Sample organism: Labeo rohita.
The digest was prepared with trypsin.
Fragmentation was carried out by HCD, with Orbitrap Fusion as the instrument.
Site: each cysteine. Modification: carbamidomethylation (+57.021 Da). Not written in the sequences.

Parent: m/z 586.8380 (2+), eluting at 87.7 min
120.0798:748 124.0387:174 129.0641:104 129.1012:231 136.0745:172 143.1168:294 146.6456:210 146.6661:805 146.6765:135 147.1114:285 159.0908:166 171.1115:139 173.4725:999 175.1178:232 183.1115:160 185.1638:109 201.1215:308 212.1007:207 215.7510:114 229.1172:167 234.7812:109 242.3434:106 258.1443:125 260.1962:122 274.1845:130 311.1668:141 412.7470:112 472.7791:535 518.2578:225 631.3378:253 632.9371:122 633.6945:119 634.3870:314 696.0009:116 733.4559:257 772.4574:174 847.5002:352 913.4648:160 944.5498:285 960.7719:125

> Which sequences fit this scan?
LDPNVLNFLK (prob. 99%)

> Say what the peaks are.
* 147.11 = y1 +K
* 260.20 = y2 +L
* 634.39 = y5 +LNF
* 733.46 = y6 +V
* 847.50 = y7 +N
* 944.55 = y8 +P
* 472.78 = y8²⁺
* 229.12 = b2 +LD
* 913.46 = b8
* 129.10 = y1-H2O
* 201.12 = a2
* 311.17 = int(PNV)
* 120.08 = imm(F)

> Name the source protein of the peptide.
NADH dehydrogenase [ubiquinone] 1 alpha subcomplex assembly factor 3 (H4Q32_030773, A0ABQ8LDX2), residues 131 to 140; the same sequence is also encoded elsewhere (other genes: 1).

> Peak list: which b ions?
b2 and b8.

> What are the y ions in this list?
y1, y2, y5, y6, y7 and y8.